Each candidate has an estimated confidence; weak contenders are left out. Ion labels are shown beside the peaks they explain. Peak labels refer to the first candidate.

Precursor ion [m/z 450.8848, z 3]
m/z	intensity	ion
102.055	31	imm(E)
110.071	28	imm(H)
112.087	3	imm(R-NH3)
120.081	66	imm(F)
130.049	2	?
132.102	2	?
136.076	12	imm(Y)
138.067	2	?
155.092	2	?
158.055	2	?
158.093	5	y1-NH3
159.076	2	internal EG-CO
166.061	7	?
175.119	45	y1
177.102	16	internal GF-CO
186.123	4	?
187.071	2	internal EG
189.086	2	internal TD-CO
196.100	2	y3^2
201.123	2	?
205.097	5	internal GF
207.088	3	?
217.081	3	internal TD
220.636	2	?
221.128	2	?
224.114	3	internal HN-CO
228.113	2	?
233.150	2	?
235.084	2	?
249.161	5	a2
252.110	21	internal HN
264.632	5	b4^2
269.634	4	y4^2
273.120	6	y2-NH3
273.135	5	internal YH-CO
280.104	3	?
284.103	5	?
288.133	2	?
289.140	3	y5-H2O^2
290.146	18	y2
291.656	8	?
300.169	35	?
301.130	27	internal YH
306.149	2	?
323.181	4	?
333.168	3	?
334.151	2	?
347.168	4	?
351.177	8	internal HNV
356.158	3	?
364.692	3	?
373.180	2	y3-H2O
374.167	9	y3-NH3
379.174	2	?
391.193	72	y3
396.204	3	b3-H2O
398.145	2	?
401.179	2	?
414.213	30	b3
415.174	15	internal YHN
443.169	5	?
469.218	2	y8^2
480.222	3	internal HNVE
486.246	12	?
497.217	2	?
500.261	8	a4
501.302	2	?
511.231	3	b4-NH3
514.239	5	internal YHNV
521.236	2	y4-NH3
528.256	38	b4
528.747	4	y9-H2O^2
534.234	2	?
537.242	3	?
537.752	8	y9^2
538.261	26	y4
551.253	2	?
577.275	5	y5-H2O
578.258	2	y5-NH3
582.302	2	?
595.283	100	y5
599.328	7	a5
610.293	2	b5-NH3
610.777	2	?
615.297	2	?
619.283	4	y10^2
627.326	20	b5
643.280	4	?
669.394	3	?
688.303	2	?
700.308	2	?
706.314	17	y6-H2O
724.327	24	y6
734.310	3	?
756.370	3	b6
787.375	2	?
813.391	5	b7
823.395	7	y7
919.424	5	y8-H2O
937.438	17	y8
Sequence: LYHNVEGFTDR, 0.99
Mods: none
Chemical formula: C60H87N17O19
Calculated monoisotopic mass: 1349.6364 Da
Error: -2.8 ppm
Explained intensity: 83%
Peptide ends: one end was not made by the enzyme
Order taken from the database: none

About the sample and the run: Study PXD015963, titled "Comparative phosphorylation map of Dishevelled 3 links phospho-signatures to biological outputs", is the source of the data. Source species: Homo sapiens. Sample details: strain: HEK293T; material: cells, anti-FLAG immunoprecipitate (DVL3 gel band); genotype: FLAG-DVL3 overexpression; treatment: RIPK4 co-expression; extract: unenriched digest. Cleaved with trypsin. Recorded with HCD fragmentation (instrument: LTQ Orbitrap Elite).